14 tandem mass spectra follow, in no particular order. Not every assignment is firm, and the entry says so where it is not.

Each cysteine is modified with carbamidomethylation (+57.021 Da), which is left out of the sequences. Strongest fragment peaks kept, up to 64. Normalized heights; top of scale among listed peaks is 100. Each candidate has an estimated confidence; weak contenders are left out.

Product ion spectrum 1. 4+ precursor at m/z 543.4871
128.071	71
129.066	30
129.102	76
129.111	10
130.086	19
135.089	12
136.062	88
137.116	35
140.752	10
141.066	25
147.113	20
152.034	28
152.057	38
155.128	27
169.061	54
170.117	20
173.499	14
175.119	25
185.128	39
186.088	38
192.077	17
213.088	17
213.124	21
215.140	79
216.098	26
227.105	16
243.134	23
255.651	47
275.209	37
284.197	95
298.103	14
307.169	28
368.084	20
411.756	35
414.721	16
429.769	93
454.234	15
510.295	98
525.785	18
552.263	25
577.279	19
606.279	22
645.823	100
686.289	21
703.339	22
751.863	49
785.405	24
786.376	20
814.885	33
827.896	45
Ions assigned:
- b2-17, 169.061
- y1, 185.128
- b2, 186.088
- y4(2+), 255.651
- y2, 284.197
- y4, 510.295
- y11(2+), 645.823
- y12(2+), 703.339
- y13(2+), 751.863
- y7, 785.405
- y14-98(2+), 786.376
Proposed peptide: GQSQTS[Phospho]PDHR[Label:13C(6)15N(4)]SDTSSPEVR[Label:13C(6)15N(4)] 90%; else GQS[Phospho]QTSPDHR[Label:13C(6)15N(4)]SDTSSPEVR[Label:13C(6)15N(4)] 5%
The peaks do not settle the modification site.
PTMs: phosphorylation on S6, a heavy SILAC label on R10 and a heavy SILAC label on R19; Theoretical neutral mass: 2169.9191 Da; Precursor mass error: +0.1 ppm

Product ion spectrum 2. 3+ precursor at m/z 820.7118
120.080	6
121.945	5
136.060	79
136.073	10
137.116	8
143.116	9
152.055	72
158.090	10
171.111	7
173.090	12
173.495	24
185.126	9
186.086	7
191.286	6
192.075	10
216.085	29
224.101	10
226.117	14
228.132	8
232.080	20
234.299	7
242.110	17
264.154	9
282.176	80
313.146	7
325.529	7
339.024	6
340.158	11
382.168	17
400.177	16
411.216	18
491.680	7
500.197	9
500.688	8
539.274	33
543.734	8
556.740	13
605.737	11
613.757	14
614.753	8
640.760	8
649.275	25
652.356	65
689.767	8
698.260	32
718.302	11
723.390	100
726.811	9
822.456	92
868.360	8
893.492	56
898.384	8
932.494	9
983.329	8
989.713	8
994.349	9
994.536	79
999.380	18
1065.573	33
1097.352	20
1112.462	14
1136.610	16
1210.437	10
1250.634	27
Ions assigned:
- internal AV-28, 143.116
- internal NA-28, 158.090
- internal AV, 171.111
- internal TA, 173.090
- y1, 185.126
- internal NA, 186.086
- internal NI, 228.132
- b3-18, 242.110
- y2, 282.176
- b4-18, 313.146
- b5-98, 400.177
- y3, 411.216
- y4, 539.274
- y5, 652.356
- y6, 723.390
- y7, 822.456
- y8, 893.492
- y9, 994.536
- b10-98, 999.380
- y10, 1065.573
- b10, 1097.352
- b11-98, 1112.462
- y11, 1136.610
- b11, 1210.437
Proposed peptide: ASTAS[Phospho]PCNNNINAATAVALQEPR[Label:13C(6)15N(4)] 80%; else AS[Phospho]TASPCNNNINAATAVALQEPR[Label:13C(6)15N(4)] 10%
The peaks do not settle the modification site.

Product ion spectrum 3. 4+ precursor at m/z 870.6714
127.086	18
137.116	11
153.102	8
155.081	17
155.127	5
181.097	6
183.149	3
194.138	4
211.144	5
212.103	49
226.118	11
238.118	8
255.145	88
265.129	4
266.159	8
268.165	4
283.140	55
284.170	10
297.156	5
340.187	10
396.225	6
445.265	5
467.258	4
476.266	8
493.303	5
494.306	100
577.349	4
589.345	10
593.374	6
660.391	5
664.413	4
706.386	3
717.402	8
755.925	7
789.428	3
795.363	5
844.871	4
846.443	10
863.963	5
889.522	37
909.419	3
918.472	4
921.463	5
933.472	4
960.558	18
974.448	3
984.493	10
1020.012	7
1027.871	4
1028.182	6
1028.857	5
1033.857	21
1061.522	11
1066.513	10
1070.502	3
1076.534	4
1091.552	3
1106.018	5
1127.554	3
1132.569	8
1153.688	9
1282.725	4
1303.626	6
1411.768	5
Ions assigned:
- a2, 127.086
- y1-18, 137.116
- b2, 155.081
- y1, 155.127
- internal PL-28, 183.149
- internal GK[Label:13C(6)15N(2)], 194.138
- internal PL, 211.144
- b3, 212.103
- internal PQ, 226.118
- a4, 255.145
- b4-18, 265.129
- y2-18, 266.159
- internal PGL, 268.165
- b4, 283.140
- y2, 284.170
- internal APQ, 297.156
- internal PLE, 340.187
- internal PQAV, 396.225
- y8(2+), 445.265
- internal PGLAH, 476.266
- y4, 494.306
- y11(2+), 577.349
- internal PGLAHL, 589.345
- y5, 593.374
- y6, 664.413
- y13(2+), 706.386
- y14(2+), 755.925
- y16(2+), 863.963
- y8, 889.522
- y9, 960.558
- y19-98(2+), 984.493
- y20-98(2+), 1020.012
- y30(3+), 1066.513
- y22-98(2+), 1127.554
- y11, 1153.688
- y12, 1282.725
- y13, 1411.768
Proposed peptide: GPGAPGLAHLQESQAGS[Phospho]DTDVEEGK[Label:13C(6)15N(2)]APQAVPLEK[Label:13C(6)15N(2)] 90%; else GPGAPGLAHLQES[Phospho]QAGSDTDVEEGK[Label:13C(6)15N(2)]APQAVPLEK[Label:13C(6)15N(2)] 5%
The peaks do not settle the modification site.
PTMs: phosphorylation on S17, a heavy SILAC label on K25 and a heavy SILAC label on K34; Theoretical neutral mass: 3478.6588 Da; Precursor mass error: -0.7 ppm

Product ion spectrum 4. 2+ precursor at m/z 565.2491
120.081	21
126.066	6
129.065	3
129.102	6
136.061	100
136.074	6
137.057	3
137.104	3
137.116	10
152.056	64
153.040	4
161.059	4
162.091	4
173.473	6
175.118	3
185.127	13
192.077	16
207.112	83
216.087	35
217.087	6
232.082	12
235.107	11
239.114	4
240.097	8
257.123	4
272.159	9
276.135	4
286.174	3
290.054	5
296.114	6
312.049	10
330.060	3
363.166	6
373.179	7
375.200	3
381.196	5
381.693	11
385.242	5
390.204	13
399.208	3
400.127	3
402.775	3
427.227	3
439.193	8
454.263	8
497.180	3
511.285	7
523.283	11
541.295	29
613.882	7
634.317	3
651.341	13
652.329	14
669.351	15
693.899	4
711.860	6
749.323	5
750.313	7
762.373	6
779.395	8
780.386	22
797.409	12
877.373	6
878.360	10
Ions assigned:
- immonium F, 120.081
- y1, 185.127
- a2, 207.112
- b2, 235.107
- y2, 272.159
- b3, 363.166
- y3, 385.242
- y7-98(2+), 399.208
- y7-18(2+), 439.193
- y4-98, 454.263
- y5-98, 541.295
- y6-98, 669.351
- y6-18, 749.323
- y7-98, 797.409
- y7-18, 877.373
- y7-17, 878.360
Proposed peptide: SFQQSS[Phospho]LSR[Label:13C(6)15N(4)] 90%; else SFQQS[Phospho]SLSR[Label:13C(6)15N(4)] 10%
The peaks do not settle the modification site.
PTMs: phosphorylation on S6 and a heavy SILAC label on R9; Theoretical neutral mass: 1128.4840 Da; Precursor mass error: -0.3 ppm

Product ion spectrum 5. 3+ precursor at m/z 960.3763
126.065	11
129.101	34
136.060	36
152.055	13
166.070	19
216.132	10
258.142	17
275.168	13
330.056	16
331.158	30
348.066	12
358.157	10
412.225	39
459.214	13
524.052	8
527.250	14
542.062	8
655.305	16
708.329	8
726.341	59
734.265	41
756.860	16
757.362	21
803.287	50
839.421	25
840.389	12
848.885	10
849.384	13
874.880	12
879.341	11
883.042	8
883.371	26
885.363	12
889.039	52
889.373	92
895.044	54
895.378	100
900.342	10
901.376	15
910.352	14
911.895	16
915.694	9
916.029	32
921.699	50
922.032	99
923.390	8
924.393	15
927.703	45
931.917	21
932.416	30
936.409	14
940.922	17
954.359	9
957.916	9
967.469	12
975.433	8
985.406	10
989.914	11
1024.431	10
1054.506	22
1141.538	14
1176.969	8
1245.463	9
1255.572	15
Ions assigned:
- y1-18, 129.101
- b2, 216.132
- y2-17, 258.142
- y2, 275.168
- b3, 331.158
- y3, 412.225
- b5, 459.214
- y4, 527.250
- y5, 655.305
- y6-18, 708.329
- y6, 726.341
- b7, 734.265
- y13(2+), 756.860
- y13(2+)+i, 757.362
- b8-98, 803.287
- y7, 839.421
- y15-98(2+), 848.885
- y15-98(2+)+i, 849.384
- y15-17(2+), 889.373
- b9-98, 900.342
- precursor-98(3+), 927.703
- y17-98(2+), 940.922
- precursor-18(3+), 954.359
- y8, 967.469
- y17(2+), 989.914
- y18-98(2+), 1024.431
- y9, 1054.506
- y10, 1141.538
- y11, 1255.572
Proposed peptide: KSDGACDS[Phospho]PSS[Phospho]DKENSSQIAQDHQK 75%; else KSDGACDS[Phospho]PS[Phospho]SDKENSSQIAQDHQK 25%
The peaks do not settle the modification site.

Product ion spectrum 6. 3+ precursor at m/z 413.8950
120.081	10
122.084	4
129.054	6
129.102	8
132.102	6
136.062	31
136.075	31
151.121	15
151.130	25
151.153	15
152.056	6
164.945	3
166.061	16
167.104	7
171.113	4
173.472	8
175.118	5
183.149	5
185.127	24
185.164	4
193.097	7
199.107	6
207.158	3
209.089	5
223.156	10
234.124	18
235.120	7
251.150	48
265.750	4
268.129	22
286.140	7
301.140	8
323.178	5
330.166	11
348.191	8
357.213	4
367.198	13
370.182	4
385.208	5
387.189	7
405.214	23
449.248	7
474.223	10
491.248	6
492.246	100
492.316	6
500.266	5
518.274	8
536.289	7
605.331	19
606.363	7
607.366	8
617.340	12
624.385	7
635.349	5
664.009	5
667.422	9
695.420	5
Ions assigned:
- immonium Y, 136.075
- internal PT-28, 171.113
- y1, 185.127
- internal PT, 199.107
- a2, 223.156
- internal HP, 235.120
- b2, 251.150
- internal PTS-18, 268.129
- internal PTS, 286.140
- internal VISG, 357.213
- internal PTSV, 385.208
- y3, 405.214
- b4, 449.248
- y4-18, 474.223
- y4, 492.246
- b5-18, 518.274
- b5, 536.289
- y5, 605.331
- a6, 607.366
- b6-18, 617.340
- b6, 635.349
Proposed peptide: IHPTSVISGYR[Label:13C(6)15N(4)] 99%
PTMs: a heavy SILAC label on R11; Theoretical neutral mass: 1238.6647 Da; Precursor mass error: -1.2 ppm

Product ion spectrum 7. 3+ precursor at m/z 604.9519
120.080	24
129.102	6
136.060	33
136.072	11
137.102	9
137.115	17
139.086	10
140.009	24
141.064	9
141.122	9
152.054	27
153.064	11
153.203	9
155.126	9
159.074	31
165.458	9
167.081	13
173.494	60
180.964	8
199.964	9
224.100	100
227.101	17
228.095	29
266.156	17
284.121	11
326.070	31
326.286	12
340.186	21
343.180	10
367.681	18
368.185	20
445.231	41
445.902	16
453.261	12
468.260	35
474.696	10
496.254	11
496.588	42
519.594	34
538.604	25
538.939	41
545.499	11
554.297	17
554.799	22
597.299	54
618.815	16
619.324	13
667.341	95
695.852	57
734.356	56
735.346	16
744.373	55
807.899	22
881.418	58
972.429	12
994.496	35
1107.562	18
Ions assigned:
- immonium F, 120.080
- y1-18, 137.115
- b2-18, 141.064
- y1, 155.126
- b2, 159.074
- internal PE, 227.101
- b3-98, 228.095
- y2-17, 266.156
- internal GPE, 284.121
- b3, 326.070
- internal PEL, 340.186
- y6(2+), 367.681
- internal PELL, 453.261
- y4, 468.260
- y13(3+), 496.588
- y9(2+), 554.297
- y9(2+)+i, 554.799
- y5, 597.299
- y10(2+), 618.815
- y10(2+)+i, 619.324
- y11(2+), 667.341
- y12(2+), 695.852
- y6, 734.356
- y13(2+), 744.373
- y7, 881.418
- y8, 994.496
Proposed peptide: TGS[Phospho]PGPELLFHEGQQK[Label:13C(6)15N(2)] 90%; else T[Phospho]GSPGPELLFHEGQQK[Label:13C(6)15N(2)] 5%
The peaks do not settle the modification site.
PTMs: phosphorylation on S3 and a heavy SILAC label on K16; Theoretical neutral mass: 1811.8335 Da; Precursor mass error: +0.2 ppm

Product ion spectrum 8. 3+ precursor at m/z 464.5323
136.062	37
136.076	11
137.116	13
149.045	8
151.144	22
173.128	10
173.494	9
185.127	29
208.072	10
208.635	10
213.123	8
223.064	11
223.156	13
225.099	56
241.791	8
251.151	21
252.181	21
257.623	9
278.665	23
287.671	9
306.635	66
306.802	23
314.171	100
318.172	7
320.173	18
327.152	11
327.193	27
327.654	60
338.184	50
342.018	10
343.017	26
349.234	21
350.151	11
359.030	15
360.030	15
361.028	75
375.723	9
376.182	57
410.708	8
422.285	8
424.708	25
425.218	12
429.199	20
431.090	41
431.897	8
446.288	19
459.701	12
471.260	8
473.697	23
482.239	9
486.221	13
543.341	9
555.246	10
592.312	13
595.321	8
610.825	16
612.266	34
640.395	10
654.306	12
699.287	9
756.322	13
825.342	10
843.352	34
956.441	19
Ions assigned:
- a2, 173.128
- y1, 185.127
- y6-98(2+), 306.635
- y2, 314.171
- b3-18, 320.173
- b3, 338.184
- y7-98(2+), 350.151
- internal SHLS, 425.218
- y3, 429.199
- y4, 486.221
- y5-98, 555.246
- b6, 595.321
- y6-98, 612.266
- y8-98, 756.322
- y9-98, 843.352
- y10-98, 956.441
Proposed peptide: ISHLSGSGS[Phospho]GDER[Label:13C(6)15N(4)] 95%
PTMs: phosphorylation on S9 and a heavy SILAC label on R13; Theoretical neutral mass: 1390.5754 Da; Precursor mass error: -0.2 ppm

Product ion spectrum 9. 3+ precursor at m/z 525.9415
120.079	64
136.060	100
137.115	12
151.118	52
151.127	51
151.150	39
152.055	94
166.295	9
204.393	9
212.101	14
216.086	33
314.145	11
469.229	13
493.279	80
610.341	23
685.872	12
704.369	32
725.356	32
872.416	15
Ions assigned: nothing assigned
Proposed peptide: no confident match

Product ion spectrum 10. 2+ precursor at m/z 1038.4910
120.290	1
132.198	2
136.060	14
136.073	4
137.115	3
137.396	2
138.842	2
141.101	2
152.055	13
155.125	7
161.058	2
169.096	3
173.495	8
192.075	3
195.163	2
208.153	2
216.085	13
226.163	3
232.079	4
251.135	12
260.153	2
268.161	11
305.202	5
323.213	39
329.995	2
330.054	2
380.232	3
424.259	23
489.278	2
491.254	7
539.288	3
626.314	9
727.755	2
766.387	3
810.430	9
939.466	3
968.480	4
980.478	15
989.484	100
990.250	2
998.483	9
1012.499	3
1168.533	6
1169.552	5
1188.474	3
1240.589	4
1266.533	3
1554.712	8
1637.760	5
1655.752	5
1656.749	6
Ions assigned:
- y1-18, 137.115
- internal PA-28, 141.101
- y1, 155.125
- internal PA, 169.096
- y2-18, 208.153
- y2, 226.163
- b2-17, 251.135
- b2, 268.161
- y3-18, 305.202
- y3, 323.213
- y4, 424.259
- b5-98, 491.254
- y5, 539.288
- y6, 626.314
- b7-98, 766.387
- y8, 810.430
- precursor-98(2+), 989.484
- y10, 1012.499
- b11-98, 1168.533
- b11-98+i, 1169.552
- b11, 1266.533
- b15-98, 1554.712
- b16-98, 1655.752
- b16-98+i, 1656.749
Proposed peptide: TR[Label:13C(6)15N(4)]PGS[Phospho]FQSLSDALSDTPAK[Label:13C(6)15N(2)] 75%; else TR[Label:13C(6)15N(4)]PGSFQS[Phospho]LSDALSDTPAK[Label:13C(6)15N(2)] 20%
The peaks do not settle the modification site.

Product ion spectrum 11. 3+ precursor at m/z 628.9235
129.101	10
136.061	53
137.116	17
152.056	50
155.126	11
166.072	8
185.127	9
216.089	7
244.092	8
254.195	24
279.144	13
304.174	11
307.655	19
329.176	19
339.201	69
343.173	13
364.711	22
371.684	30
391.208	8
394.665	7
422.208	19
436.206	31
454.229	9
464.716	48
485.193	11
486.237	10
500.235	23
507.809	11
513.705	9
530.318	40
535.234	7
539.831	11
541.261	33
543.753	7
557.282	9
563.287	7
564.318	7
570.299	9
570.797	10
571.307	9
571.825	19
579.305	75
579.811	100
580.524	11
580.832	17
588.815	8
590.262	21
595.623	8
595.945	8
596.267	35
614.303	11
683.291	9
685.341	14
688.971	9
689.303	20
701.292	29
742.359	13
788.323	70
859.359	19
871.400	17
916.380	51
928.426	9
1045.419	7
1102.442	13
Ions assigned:
- y1, 185.127
- internal GEG, 244.092
- b5-98(2+), 279.144
- b2, 304.174
- b6-98(2+), 307.655
- y3, 339.201
- b7-98(2+), 343.173
- b8-98(2+), 371.684
- b3, 391.208
- y7(2+), 394.665
- y4, 454.229
- b10-98(2+), 464.716
- b9(2+), 485.193
- b11-98(2+), 500.235
- b10(2+), 513.705
- y5, 541.261
- b12-98(2+), 543.753
- b5-98, 557.282
- precursor-98(3+), 596.267
- b6-98, 614.303
- b7-98, 685.341
- y6, 701.292
- b8-98, 742.359
- y7, 788.323
- y8, 859.359
- b9-98, 871.400
- y9, 916.380
- b10-98, 928.426
- y10, 1045.419
- y11, 1102.442
Proposed peptide: HR[Label:13C(6)15N(4)]SPS[Phospho]GAGEGASCSDGPR[Label:13C(6)15N(4)] 70%; else HR[Label:13C(6)15N(4)]S[Phospho]PSGAGEGASCSDGPR[Label:13C(6)15N(4)] 25%
The peaks do not settle the modification site.

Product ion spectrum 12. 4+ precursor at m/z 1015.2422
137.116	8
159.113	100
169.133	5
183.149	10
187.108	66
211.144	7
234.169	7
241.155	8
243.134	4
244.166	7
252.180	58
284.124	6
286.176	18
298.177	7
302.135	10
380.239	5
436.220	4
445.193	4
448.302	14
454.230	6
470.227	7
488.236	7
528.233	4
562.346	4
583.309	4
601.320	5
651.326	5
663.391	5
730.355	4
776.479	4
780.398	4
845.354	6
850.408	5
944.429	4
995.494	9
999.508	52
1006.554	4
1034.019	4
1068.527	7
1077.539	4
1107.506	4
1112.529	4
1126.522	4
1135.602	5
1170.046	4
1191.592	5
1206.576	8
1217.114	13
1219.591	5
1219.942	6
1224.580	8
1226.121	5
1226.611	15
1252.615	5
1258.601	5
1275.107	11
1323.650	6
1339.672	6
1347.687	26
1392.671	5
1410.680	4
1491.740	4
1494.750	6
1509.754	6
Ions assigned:
- y1-18, 137.116
- a2, 159.113
- internal PL-28, 183.149
- b2, 187.108
- internal PL, 211.144
- y2-18, 234.169
- internal LE, 243.134
- y2, 252.180
- internal VSD-18, 284.124
- b3, 286.176
- internal PLS, 298.177
- internal VSD, 302.135
- internal VK[Label:13C(6)15N(2)]GS, 380.239
- internal SDLE, 445.193
- y4, 448.302
- b5-18, 470.227
- b5, 488.236
- y5, 562.346
- b6-18, 583.309
- b6, 601.320
- internal PPATHF, 651.326
- y6, 663.391
- b7, 730.355
- y7, 776.479
- y23(3+), 850.408
- y18(2+), 999.508
- y9, 1006.554
- y19-98(2+), 1034.019
- y20-98(2+), 1077.539
- y20(2+), 1126.522
- y10, 1135.602
- y21(2+), 1170.046
- y23-98(2+), 1226.121
- y23-98(2+)+i, 1226.611
- y23(2+), 1275.107
- b13, 1323.650
- y12, 1347.687
- b14-18, 1392.671
- b14, 1410.680
- b15-18, 1491.740
- y13, 1494.750
- b15, 1509.754
Proposed peptide: SVVSDLEADDVK[Label:13C(6)15N(2)]GSVPLSSS[Phospho]PPATHFPDETEITNPVPK[Label:13C(6)15N(2)] 95%
PTMs: a heavy SILAC label on K12, phosphorylation on S20 and a heavy SILAC label on K38; Theoretical neutral mass: 4056.9428 Da; Precursor mass error: -0.8 ppm

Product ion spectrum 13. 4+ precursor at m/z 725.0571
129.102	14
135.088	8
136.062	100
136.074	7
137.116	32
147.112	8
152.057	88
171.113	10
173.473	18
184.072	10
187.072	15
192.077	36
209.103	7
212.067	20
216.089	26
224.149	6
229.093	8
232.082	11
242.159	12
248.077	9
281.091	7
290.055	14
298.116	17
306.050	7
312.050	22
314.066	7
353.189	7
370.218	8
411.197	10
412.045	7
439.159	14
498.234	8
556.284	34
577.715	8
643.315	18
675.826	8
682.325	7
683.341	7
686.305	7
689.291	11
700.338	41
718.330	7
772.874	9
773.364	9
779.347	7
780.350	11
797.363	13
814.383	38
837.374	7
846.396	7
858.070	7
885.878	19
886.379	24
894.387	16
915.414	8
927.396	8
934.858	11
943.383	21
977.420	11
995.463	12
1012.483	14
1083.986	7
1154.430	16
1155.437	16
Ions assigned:
- y1-18, 137.116
- b2-17, 212.067
- y2-18, 224.149
- b2, 229.093
- y2, 242.159
- b3-98, 298.116
- y3-17, 353.189
- y3, 370.218
- b4-98, 411.197
- internal HEGD, 439.159
- b5-98, 498.234
- y5, 556.284
- y6, 643.315
- y7-18, 682.325
- y7, 700.338
- y8-17, 797.363
- y8, 814.383
- b16(2+), 885.878
- b16(2+)+i, 886.379
- b17-98(2+), 894.387
- y9, 915.414
- b17-17(2+), 934.858
- b17(2+), 943.383
- y19(2+), 977.420
- y10-17, 995.463
- y10, 1012.483
Proposed peptide: NNS[Phospho]LSK[Label:13C(6)15N(2)]PDDSTEAHEGDPTNGSGEQSK[Label:13C(6)15N(2)] 80%; else NNSLS[Phospho]K[Label:13C(6)15N(2)]PDDSTEAHEGDPTNGSGEQSK[Label:13C(6)15N(2)] 15%
The peaks do not settle the modification site.

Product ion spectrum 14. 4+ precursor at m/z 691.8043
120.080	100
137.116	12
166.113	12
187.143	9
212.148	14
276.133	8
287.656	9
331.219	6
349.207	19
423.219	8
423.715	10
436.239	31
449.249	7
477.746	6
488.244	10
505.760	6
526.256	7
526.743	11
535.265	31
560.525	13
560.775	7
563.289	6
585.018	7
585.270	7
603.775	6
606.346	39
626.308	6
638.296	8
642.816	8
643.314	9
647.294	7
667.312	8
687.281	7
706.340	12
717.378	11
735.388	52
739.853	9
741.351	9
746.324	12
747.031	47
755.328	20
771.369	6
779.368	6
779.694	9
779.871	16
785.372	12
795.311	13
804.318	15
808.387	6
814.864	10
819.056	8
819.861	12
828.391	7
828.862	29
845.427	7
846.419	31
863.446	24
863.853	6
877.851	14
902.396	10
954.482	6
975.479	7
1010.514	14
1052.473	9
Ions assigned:
- immonium F, 120.080
- y1-18, 137.116
- y2, 212.148
- internal FQ, 276.133
- y3, 349.207
- y8-18(2+), 423.219
- y8-17(2+), 423.715
- y4, 436.239
- b4-98, 449.249
- y9(2+), 505.760
- b5-98, 563.289
- b11-98(2+), 603.775
- y6, 606.346
- b12-98(2+), 647.294
- precursor-98(4+), 667.312
- y7-18, 717.378
- y7, 735.388
- b14-98(2+), 755.328
- b14-18(2+), 795.311
- b14(2+), 804.318
- b15-98(2+), 828.862
- y8-17, 846.419
- y8, 863.446
- b15(2+), 877.851
- b16-98(2+), 902.396
- y9, 1010.514
- y19(2+), 1052.473
Proposed peptide: R[Label:13C(6)15N(4)]VNS[Phospho]NGK[Label:13C(6)15N(2)]ES[Phospho]PGSSEFFQEAVSHGK[Label:13C(6)15N(2)] 95%
PTMs: a heavy SILAC label on R1, phosphorylation on S4, a heavy SILAC label on K7, phosphorylation on S9 and a heavy SILAC label on K24; Theoretical neutral mass: 2763.1901 Da; Precursor mass error: -0.7 ppm

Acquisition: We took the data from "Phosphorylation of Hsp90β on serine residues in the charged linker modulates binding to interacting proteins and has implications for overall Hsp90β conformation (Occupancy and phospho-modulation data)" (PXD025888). The analysed material came from Homo sapiens. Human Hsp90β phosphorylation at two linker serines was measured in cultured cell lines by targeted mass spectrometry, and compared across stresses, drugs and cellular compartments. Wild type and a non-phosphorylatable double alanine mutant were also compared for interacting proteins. The spectra were recorded on Orbitrap Fusion.